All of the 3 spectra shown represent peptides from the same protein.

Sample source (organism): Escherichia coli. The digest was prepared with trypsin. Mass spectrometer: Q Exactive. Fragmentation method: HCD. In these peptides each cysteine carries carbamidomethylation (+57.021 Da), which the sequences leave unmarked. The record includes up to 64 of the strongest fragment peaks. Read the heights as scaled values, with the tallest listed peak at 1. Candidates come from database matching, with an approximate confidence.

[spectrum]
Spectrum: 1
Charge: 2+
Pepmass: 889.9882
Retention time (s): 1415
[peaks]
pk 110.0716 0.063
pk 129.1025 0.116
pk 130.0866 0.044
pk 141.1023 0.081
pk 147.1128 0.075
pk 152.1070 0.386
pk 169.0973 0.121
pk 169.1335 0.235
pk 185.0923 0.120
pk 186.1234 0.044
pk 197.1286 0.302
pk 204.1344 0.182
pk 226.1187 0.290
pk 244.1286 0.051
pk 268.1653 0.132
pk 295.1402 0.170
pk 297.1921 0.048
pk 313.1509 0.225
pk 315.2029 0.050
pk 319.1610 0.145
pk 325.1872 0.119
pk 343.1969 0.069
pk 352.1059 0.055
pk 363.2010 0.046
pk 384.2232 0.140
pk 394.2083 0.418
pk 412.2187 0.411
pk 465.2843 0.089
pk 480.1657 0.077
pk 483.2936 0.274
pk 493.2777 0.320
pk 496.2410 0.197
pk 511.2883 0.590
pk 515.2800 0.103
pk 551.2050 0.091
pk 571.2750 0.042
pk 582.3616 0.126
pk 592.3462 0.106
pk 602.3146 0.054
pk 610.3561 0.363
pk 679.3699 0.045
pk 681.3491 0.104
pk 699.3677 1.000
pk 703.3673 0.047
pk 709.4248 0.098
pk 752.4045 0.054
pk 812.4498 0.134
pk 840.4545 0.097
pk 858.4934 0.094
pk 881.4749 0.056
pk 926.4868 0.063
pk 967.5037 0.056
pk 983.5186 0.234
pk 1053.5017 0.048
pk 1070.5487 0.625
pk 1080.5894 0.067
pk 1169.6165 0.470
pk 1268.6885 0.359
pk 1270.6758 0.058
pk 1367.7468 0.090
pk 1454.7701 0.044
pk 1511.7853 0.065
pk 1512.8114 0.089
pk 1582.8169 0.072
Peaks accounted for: y1 +K at 147.11, y2 +G at 204.13, y3 +D at 319.16, y4 +K[Crotonyl] at 515.28, y5 +S at 602.31, y6 +P at 699.37, y7 +L at 812.45, y8 +N at 926.49, y9 +G at 983.52, y10 +S at 1070.55, y11 +V at 1169.62, y12 +V at 1268.69, y13 +V at 1367.75, y17²⁺ at 840.45, b2 +VP at 197.13, b3 +A at 268.17, b4 +G at 325.19, b5 +S at 412.22, b6 +V at 511.29, b7 +V at 610.36, b8 +V at 709.42, y1-H2O at 129.10, y1-NH3 at 130.09, y2-H2O at 186.12, b5-H2O at 394.21, b6-H2O at 493.28, b7-H2O at 592.35, a2 at 169.13, a4 at 297.19, a5 at 384.22, a6 at 483.29, a7 at 582.36, precursor-NH3²⁺ at 881.47, internal PA-CO at 141.10, internal PA at 169.10, internal PS at 185.09, internal PAG at 226.12, internal GSV at 244.13, internal PAGS at 313.15, internal GSVV at 343.20, internal PSK[Crotonyl]D at 496.24
Sequences that fit:
1. VPAGSVVVSGNLPSK[Crotonyl]DGK, probability 99%

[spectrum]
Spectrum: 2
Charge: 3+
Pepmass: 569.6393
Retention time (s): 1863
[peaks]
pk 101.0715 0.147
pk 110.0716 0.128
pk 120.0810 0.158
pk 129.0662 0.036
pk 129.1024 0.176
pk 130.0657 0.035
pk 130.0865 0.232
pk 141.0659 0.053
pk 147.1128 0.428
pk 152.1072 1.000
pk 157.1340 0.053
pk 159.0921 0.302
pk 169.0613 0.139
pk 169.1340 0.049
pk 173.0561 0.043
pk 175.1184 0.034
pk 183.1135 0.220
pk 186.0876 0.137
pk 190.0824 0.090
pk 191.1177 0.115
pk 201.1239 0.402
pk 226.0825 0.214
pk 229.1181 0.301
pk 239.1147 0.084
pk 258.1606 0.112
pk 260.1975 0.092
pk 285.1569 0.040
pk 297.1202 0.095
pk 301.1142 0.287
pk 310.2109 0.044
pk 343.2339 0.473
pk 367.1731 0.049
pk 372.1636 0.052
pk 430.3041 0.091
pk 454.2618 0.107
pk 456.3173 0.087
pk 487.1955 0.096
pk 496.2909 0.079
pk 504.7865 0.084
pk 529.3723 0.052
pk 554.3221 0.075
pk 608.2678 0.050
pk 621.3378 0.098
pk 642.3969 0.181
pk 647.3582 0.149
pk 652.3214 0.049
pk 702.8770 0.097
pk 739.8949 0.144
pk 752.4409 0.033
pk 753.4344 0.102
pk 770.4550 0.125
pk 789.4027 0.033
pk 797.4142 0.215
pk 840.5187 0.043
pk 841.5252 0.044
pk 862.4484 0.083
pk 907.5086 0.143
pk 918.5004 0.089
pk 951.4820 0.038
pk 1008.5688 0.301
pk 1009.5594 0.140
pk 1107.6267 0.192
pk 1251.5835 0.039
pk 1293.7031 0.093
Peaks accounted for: y1 +K at 147.11, y2 +K[Crotonyl] at 343.23, y3 +L at 456.32, y4 +W at 642.40, y5 +Q at 770.46, y6 +H at 907.51, y6²⁺ at 454.26, y7 +T at 1008.57, y7²⁺ at 504.79, y8 +V at 1107.63, y8²⁺ at 554.32, y9 +W at 1293.70, y9²⁺ at 647.36, y11²⁺ +GQ at 739.89, y12²⁺ +D at 797.41, b2 +ID at 229.12, b10 at 1251.58, y1-H2O at 129.10, y1-NH3 at 130.09, y5-NH3 at 753.43, y10-NH3²⁺ at 702.88, a2 at 201.12, internal DG at 173.06, internal GQ at 186.09, internal TH at 239.11, internal DGQ at 301.11, internal LK[Crotonyl] at 310.21, internal THQ at 367.17, internal GQW at 372.16, internal DGQW at 487.20, internal WLK[Crotonyl] at 496.29, immonium Q at 101.07, immonium H at 110.07, immonium W at 159.09
Sequences that fit:
1. IDGQWVTHQWLK[Crotonyl]K, probability 99%

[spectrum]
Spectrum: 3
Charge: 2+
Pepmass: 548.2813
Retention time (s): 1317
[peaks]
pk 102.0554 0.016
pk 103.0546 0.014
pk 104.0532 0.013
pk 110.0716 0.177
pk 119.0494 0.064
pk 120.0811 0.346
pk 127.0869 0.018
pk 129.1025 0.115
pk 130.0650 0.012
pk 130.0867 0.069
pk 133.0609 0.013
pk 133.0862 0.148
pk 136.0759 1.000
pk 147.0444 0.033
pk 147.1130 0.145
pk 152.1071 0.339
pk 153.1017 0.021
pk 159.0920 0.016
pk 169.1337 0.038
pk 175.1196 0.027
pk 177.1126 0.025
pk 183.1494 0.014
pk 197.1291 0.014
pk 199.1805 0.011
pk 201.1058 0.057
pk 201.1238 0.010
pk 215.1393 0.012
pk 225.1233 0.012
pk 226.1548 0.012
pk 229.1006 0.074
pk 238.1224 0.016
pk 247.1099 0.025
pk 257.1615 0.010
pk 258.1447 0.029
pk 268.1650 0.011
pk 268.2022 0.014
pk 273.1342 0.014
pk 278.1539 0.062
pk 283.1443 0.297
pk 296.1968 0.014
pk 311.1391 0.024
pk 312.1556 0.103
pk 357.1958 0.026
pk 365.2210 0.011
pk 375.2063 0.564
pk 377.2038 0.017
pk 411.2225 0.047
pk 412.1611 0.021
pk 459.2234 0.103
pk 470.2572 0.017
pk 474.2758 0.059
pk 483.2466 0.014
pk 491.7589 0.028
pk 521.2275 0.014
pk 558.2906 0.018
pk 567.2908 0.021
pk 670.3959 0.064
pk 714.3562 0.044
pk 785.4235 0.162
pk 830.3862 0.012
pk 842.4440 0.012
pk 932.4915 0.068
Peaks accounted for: y1 +K at 147.11, y2 +M at 278.15, y3 +P at 375.21, y4 +V at 474.28, y5 +K[Crotonyl] at 670.40, y6 +D at 785.42, y7 +F at 932.49, b2 +YF at 311.14, y1-H2O at 129.10, y1-NH3 at 130.09, y3-H2O at 357.20, a2 at 283.14, internal VP-CO at 169.13, internal VP at 197.13, internal PM-CO at 201.11, internal PM at 229.10, internal K[Crotonyl]V-CO at 268.20, internal K[Crotonyl]V at 296.20, internal DK[Crotonyl] at 312.16, internal DK[Crotonyl]V at 411.22, internal FDK[Crotonyl] at 459.22, internal FDK[Crotonyl]V at 558.29, immonium M at 104.05, immonium F at 120.08, immonium Y at 136.08
Sequences that fit:
1. YFDK[Crotonyl]VPMK, probability 99%

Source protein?
2,3,4,5-tetrahydropyridine-2,6-dicarboxylate N-succinyltransferase (dapD, Q8X8Y7).

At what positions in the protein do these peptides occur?
IDGQWVTHQWLKK (49-61), YFDKVPMK (82-89), VPAGSVVVSGNLPSKDGK (227-244).

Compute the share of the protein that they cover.
39 of 274 residues; coverage 14%.